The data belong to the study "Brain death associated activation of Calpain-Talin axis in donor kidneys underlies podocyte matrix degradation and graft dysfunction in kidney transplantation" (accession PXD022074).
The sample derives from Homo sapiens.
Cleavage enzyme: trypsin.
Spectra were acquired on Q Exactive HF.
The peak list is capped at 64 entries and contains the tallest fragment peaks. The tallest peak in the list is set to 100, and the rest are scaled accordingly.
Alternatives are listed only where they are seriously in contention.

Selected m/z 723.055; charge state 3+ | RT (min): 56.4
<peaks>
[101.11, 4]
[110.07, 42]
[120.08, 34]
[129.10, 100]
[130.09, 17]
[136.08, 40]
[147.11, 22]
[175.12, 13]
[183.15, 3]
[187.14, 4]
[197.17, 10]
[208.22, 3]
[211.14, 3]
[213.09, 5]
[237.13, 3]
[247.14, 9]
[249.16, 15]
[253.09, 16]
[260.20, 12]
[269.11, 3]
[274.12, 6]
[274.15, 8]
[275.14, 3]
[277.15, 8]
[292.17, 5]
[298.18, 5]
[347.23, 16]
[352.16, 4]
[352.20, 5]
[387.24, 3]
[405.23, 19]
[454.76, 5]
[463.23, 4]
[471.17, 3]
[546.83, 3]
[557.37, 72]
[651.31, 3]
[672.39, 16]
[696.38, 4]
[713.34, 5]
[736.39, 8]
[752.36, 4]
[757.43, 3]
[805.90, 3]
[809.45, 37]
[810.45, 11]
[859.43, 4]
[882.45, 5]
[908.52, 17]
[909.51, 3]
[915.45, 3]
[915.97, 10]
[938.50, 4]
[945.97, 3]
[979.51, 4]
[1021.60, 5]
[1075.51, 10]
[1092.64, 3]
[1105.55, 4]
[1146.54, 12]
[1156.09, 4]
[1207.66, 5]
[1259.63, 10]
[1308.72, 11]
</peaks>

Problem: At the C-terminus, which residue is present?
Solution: Lysine [K].

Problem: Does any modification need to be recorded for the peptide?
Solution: No modification to report.

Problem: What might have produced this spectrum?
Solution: KYLGSFYTDALVHDPLSLK
Match probability: 99%
Could also be: none

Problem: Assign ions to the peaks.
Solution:
129.10 y1-H2O
557.37 y5
110.07 imm. H
136.08 imm. Y
809.45 y7
120.08 imm. F
147.11 y1
405.23 y7++
908.52 y8
130.09 y1-NH3
253.09 int(HD)
672.39 y6
347.23 y3
249.16 int(YL-CO)
1146.54 b10
260.20 y2
1308.72 y12
1259.63 b11
1075.51 b9
277.15 int(YL)
736.39 y13++
274.15 b2-H2O
292.17 b2
213.09 int(DP)
1207.66 y11
298.18 int(PLS)
454.76 y8++
1021.60 y9
859.43 b7
938.50 y17++
696.38 b6
101.11 a1
463.23 int(HDPL)
1092.64 y10
546.83 y10++
211.14 int(PL)
805.90 b14++
275.14 b2-NH3
237.13 int(VH)
183.15 int(PL-CO)
387.24 b3-H2O
945.97 b17-NH3++

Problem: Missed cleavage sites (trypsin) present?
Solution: Yes; the enzyme missed 1, after K1.